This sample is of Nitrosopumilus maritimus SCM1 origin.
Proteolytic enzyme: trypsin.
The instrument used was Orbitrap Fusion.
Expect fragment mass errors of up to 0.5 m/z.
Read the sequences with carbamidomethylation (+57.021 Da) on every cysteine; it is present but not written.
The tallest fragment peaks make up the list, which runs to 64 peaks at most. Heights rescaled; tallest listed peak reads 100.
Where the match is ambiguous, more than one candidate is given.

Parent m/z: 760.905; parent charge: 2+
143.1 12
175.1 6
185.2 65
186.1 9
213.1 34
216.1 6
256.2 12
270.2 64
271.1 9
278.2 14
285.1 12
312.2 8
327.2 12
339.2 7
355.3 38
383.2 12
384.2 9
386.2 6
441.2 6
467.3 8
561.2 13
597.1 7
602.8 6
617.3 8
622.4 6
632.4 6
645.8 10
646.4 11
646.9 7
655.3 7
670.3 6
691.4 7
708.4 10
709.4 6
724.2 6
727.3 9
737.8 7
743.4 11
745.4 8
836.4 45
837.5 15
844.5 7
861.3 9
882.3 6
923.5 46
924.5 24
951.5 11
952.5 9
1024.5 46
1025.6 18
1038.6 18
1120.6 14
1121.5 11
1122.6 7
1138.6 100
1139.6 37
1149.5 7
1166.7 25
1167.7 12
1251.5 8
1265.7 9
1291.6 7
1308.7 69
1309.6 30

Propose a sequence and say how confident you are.
IVGINTSGASTELMK (confidence 99%)

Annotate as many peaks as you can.
  185.2 a2
  213.1 b2
  270.2 b3
  278.2 y2
  355.3 a4
  383.2 b4
  645.8 y13-H2O 2+
  691.4 y6-NH3
  708.4 y6
  709.4 y6 isotope
  836.4 y8
  837.5 y8 isotope
  882.3 b10-H2O
  923.5 y9
  924.5 y9 isotope
  1024.5 y10
  1025.6 y10 isotope
  1120.6 y11-H2O
  1138.6 y11
  1139.6 y11 isotope
  1291.6 y13-NH3
  1308.7 y13
  1309.6 y13 isotope

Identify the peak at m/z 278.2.
For m/z 278.2, the assignment is y2: the last 2 residues (MK), charge 1+.

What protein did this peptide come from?
Inositol-phosphate phosphatase (Nmar_0268, A9A336), residues 155 to 169.